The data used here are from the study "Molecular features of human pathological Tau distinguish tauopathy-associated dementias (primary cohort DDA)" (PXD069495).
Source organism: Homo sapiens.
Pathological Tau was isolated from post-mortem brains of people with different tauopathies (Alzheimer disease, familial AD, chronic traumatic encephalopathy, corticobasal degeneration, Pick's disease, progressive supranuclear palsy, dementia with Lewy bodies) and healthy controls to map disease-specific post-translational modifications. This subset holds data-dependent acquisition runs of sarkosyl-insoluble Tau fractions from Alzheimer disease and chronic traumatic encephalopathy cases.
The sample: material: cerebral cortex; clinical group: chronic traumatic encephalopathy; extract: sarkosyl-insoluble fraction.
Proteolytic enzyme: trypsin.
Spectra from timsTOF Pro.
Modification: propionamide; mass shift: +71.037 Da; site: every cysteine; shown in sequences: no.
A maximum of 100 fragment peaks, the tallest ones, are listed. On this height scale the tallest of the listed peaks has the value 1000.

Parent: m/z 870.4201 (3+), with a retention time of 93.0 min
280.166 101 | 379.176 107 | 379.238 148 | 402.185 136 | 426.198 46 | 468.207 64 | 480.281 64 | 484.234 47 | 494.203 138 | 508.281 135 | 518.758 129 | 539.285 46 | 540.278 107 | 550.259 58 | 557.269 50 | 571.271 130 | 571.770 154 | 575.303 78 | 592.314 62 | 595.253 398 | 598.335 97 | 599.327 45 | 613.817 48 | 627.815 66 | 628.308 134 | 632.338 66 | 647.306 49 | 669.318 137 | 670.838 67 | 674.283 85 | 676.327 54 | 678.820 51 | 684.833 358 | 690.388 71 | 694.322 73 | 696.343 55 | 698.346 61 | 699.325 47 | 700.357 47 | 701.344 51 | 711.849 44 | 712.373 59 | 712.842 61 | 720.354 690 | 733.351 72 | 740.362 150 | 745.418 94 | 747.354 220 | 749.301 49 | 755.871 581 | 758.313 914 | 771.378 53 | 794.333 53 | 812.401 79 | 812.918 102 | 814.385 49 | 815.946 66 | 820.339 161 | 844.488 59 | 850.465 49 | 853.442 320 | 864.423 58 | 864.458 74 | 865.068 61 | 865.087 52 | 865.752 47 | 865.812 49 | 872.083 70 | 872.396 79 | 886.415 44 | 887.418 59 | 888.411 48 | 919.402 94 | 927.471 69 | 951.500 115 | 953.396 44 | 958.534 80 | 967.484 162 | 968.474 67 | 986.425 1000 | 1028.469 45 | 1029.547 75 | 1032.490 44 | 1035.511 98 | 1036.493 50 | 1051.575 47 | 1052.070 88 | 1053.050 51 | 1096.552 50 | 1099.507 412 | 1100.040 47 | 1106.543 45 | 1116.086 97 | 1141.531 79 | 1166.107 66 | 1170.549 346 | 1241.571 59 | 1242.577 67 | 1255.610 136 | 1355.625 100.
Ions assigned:
* 379.176 = y3 +M[Oxidation]GR
* 494.203 = y4 +D
* 595.253 = y5 +T
* 758.313 = y6 +Y
* 986.425 = y8 +DI
* 1099.507 = y9 +I
* 550.259 = y9++
* 1170.549 = y10 +A
* 1241.571 = y11 +A
* 1355.625 = y12 +N
* 540.278 = b5
* 669.318 = b6 +E
* 740.362 = b7 +A
* 853.442 = b8 +I
* 967.484 = b9 +N
* 1141.531 = b10 +C
* 571.271 = b10++
* 627.815 = b11++ +L
* 684.833 = b12++ +N
* 720.354 = b13++ +A
* 755.871 = b14++ +A
* 1035.511 = y9-CH4SO
* 1106.543 = y10-CH4SO
* 676.327 = b12-NH3++
* 747.354 = b14-NH3++
* 864.423 = parent-H2O+++
* 426.198 = PQEA internal
* 539.285 = PQEAI internal
* 571.770 = b10++ iso1
* 1242.577 = y11 iso1
Sequence: KADPQEAINCLNAAIDIYTDM[Oxidation]GR
How sure: near certain
Share of listed intensity explained: 59%
From protein: Beta-soluble NSF attachment protein (NAPB, Q9H115)
Position in protein: 94-116
Taxon: Homo sapiens
Measured neutral mass: 2608.238 Da
Residues whose order the peaks leave open: K1-Q5, D16-I17, M21-R23
Probably mixed in: LNEDMACSVAGITSDANVLTNELR (3+, m/z 869.76): y5 632.338, b6 674.283, y6 745.418, y7 844.488, y8 958.534